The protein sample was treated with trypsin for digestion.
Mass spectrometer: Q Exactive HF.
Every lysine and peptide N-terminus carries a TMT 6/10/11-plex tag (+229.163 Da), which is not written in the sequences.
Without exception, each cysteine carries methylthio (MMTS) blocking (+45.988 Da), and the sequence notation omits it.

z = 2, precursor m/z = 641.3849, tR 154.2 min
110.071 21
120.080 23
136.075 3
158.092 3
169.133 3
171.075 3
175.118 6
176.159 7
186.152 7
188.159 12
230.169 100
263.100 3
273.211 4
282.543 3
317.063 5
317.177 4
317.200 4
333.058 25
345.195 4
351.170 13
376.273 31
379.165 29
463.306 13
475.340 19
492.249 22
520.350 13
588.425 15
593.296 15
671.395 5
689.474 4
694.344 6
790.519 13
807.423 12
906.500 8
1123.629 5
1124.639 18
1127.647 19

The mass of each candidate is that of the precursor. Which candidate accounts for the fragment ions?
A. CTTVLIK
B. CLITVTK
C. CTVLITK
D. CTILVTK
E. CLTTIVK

Candidate E.

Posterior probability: 99%
Peak assignments: whole tag at 230.169 | y1 at 376.273 | b1 at 379.165 | b2 at 492.249 | y2 at 475.340 | y3 at 588.425 | b3 at 593.296 | y5 at 790.519 | a1 at 351.170 | b5 at 807.423 | b6 at 906.500 | b4 at 694.344 | y4 at 689.474